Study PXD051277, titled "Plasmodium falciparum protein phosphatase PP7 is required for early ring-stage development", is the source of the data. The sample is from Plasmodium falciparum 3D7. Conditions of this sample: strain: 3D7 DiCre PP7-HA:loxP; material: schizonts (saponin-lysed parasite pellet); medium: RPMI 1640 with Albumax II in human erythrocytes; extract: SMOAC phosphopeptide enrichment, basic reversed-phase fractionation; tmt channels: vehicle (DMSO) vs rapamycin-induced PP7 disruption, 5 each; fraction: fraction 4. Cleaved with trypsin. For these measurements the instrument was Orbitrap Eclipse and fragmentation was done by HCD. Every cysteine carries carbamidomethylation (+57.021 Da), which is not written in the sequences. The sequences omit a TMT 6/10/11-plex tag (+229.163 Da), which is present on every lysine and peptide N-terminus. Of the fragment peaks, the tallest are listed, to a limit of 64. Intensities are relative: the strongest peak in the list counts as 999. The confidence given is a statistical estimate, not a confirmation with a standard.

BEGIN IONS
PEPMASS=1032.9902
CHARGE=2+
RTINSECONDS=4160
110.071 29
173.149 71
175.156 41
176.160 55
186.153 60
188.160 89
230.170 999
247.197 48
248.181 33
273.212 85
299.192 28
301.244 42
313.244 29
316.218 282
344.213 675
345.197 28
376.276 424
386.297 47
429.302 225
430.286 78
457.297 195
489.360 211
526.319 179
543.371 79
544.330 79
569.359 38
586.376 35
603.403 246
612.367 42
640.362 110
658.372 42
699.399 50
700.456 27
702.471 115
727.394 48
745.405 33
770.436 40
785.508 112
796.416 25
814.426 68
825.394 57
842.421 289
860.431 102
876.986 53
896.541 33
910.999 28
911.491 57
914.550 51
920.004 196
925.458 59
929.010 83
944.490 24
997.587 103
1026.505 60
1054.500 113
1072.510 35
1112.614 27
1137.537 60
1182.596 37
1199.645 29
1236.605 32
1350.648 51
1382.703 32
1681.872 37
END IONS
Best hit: NISNS(+79.97)DM(+15.99)EM(+15.99)VNLK
Reliability: 99%
Monoisotopic mass: 2063.9674 Da
Precursor error: -0.8 ppm
Species: Plasmodium falciparum
Order taken from the database: S5-M9
Peak annotations: 230.170 (tag ion), 316.218 (a1+), 344.213 (b1+), 376.276 (y1+), 429.302 (a2+), 457.297 (b2+), 489.360 (y2+), 526.319 (b3-H2O+), 544.330 (b3+), 586.376 (y3-NH3+), 603.403 (y3+), 640.362 (b4-H2O+), 658.372 (b4+), 702.471 (y4+), 727.394 (b5-H3PO4+), 785.508 (y5-CH4SO+), 842.421 (b6-H3PO4+), 914.550 (y6-CH4SO+)